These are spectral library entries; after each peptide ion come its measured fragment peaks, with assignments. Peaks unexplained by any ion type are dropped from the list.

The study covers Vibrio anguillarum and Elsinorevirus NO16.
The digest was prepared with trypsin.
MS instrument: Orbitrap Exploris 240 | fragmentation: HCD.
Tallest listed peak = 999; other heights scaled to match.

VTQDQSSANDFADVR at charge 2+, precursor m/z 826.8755
101.071 ... 468 immonium Q;
173.129 ... 117 a2;
183.112 ... 120 b2-H2O;
201.124 ... 122 b2;
212.101 ... 148 int(TQ-H2O);
230.114 ... 311 int(TQ);
244.093 ... 180 int(QD);
274.187 ... 999 y2;
345.141 ... 217 int(TQD);
389.213 ... 125 y3;
607.325 ... 275 y5;
836.383 ... 253 y7;
907.418 ... 231 y8;
994.459 ... 541 y9;
1081.491 ... 737 y10;
1209.544 ... 204 y11;
1324.585 ... 279 y12
Certainty: very high

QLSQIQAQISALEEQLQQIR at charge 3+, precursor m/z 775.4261
101.071 ... 878 a1;
158.092 ... 244 y1-NH3;
175.119 ... 976 y1;
200.102 ... 290 int(QA);
214.154 ... 513 a2;
216.097 ... 388 int(SQ);
242.149 ... 444 b2;
288.202 ... 585 y2;
416.262 ... 455 y3;
457.243 ... 301 b4;
544.318 ... 783 y4;
553.302 ... 259 b5-NH3;
570.323 ... 333 b5;
657.395 ... 393 y5;
680.381 ... 303 b6-H2O;
768.432 ... 409 y6-NH3;
785.467 ... 617 y6;
897.475 ... 643 b8;
914.514 ... 855 y7;
1043.549 ... 999 y8;
1156.640 ... 652 y9;
1314.707 ... 446 y11
Certainty: very high

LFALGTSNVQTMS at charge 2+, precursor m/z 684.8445
101.071 ... 239 immonium Q;
104.053 ... 999 immonium M;
106.050 ... 76 y1;
120.080 ... 511 immonium F;
157.134 ... 119 int(AL-CO);
185.129 ... 54 int(AL);
202.082 ... 84 int(SN);
205.100 ... 449 int(TM-CO);
212.103 ... 165 int(QT-H2O);
219.114 ... 57 int(FA);
228.135 ... 55 int(VQ);
230.114 ... 83 int(QT);
233.095 ... 248 int(TM);
233.164 ... 983 a2;
237.091 ... 340 y2;
242.150 ... 93 int(ALG);
261.160 ... 986 b2;
301.152 ... 72 int(SNV);
303.132 ... 47 int(TSN);
320.127 ... 66 y3-H2O;
332.196 ... 736 b3;
338.139 ... 69 y3;
360.152 ... 46 int(GTSN);
389.222 ... 54 int(FALG);
445.281 ... 69 b4;
448.187 ... 105 y4-H2O;
585.340 ... 80 b6-H2O;
786.418 ... 127 b8-H2O;
804.423 ... 108 b8;
885.480 ... 65 b9-H2O;
903.494 ... 157 b9
Certainty: very high

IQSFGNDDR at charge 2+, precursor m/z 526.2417
101.071 ... 135 immonium Q;
120.081 ... 225 immonium F;
175.118 ... 450 y1;
225.123 ... 149 b2-NH3;
242.151 ... 195 b2;
273.118 ... 94 y2-NH3;
290.145 ... 452 y2;
559.219 ... 92 y5-NH3;
576.238 ... 350 y5;
723.309 ... 185 y6;
810.337 ... 999 y7;
921.377 ... 210 y8-NH3;
938.411 ... 76 y8
Certainty: very high

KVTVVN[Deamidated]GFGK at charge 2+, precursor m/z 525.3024
101.108 ... 60 a1;
120.081 ... 158 immonium F;
129.102 ... 999 y1-H2O;
130.086 ... 79 y1-NH3;
147.113 ... 158 y1;
186.124 ... 56 y2-H2O;
204.134 ... 185 y2;
210.160 ... 43 b2-H2O;
211.144 ... 43 b2-NH3;
228.172 ... 49 b2;
351.203 ... 59 y3;
408.224 ... 198 y4;
523.253 ... 158 y5;
622.320 ... 166 y6;
721.389 ... 62 y7;
822.435 ... 244 y8;
921.505 ... 78 y9
Certainty: very high